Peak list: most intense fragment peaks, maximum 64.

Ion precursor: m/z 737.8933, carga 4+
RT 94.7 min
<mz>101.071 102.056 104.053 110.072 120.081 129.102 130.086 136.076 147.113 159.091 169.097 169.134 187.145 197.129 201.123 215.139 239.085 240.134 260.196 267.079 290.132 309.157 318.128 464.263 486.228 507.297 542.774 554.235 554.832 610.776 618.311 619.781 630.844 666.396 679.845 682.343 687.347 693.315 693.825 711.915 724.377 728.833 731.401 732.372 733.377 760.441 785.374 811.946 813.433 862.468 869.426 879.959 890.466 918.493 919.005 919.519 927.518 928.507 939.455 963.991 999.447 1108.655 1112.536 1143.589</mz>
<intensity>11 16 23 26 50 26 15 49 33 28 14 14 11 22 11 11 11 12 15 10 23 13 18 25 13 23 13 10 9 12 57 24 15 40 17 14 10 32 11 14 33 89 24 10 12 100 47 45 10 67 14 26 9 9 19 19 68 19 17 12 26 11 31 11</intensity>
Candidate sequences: {"MWNPHLGYILTCPSNLGTGLRAGVHIK": "90%"}
PTMs: none
Molecular formula: C133H210N38O34S2
Monoisotopic mass: 2947.5313 Da
Precursor mass error: +4.3 ppm
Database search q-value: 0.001
Protein match: Creatine kinase B-type (Ckb, Q04447)
Position in protein: 272-298
Protein's organism: Mus musculus
Neutral mass: 2947.544 Da
Order not shown by the fragments: M1-W2, N3-Y8, S14-L16, G17-H25
Identified fragments: 147.113: y1 +K; 260.196: y2 +I; 1108.655: y11; 554.832: y11 2+; 711.915: y14 2+ +SNL; 760.441: y15 2+ +P; 507.297: y15 3+; 811.946: y16 2+ +C; 862.468: y17 2+ +T; 919.005: y18 2+ +L; 318.128: b2 +MW; 999.447: b8; 1112.536: b9 +I; 129.102: y1-H2O; 130.086: y1-NH3; 290.132: a2; 104.053: M immonium; 110.072: H immonium; 136.076: Y immonium; 159.091: W immonium

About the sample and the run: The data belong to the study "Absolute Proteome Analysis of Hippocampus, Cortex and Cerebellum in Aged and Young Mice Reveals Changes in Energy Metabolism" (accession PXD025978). organism=Mus musculus. Recorded for this sample: strain: C57BL/10J; extract: SDS lysate, MED FASP LysC and trypsin digest. enzyme=trypsin. The fragmentation method was HCD, and the measurements were made on Q Exactive HF.